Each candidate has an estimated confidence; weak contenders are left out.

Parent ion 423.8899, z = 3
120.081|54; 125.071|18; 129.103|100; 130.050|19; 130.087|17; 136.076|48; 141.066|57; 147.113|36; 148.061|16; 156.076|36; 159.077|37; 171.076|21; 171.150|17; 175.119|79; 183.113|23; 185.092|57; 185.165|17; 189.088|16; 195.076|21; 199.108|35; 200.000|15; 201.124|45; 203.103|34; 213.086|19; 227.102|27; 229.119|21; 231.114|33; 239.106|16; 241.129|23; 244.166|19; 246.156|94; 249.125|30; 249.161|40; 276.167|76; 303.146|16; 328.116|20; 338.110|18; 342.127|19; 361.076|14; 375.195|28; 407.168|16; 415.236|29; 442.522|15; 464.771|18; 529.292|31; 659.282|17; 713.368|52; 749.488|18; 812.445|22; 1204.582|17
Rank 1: DPEVVAQREAR (high, 99%)
PTMs: none | Calculated mass: 1268.6473 Da | Precursor mass error: +0.4 ppm | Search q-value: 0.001 | Neutral mass: 1268.648 Da | Termini: one end was not made by the enzyme
Fragment matches:
y1 175.119
y2 246.156
y3 375.195
y7 2+ 415.236
y8 2+ 464.771
y9 2+ 529.292
b2 213.086
b3 342.127
y6-NH3 713.368
y7-NH3 812.445
b2-H2O 195.076
a2 185.092

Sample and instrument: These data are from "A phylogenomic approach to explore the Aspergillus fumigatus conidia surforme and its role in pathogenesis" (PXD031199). Recorded for this sample: material: conidial surface peptides (trypsin shaving); medium: potato dextrose agar. The digesting enzyme was trypsin. Instrument of acquisition: Q Exactive HF.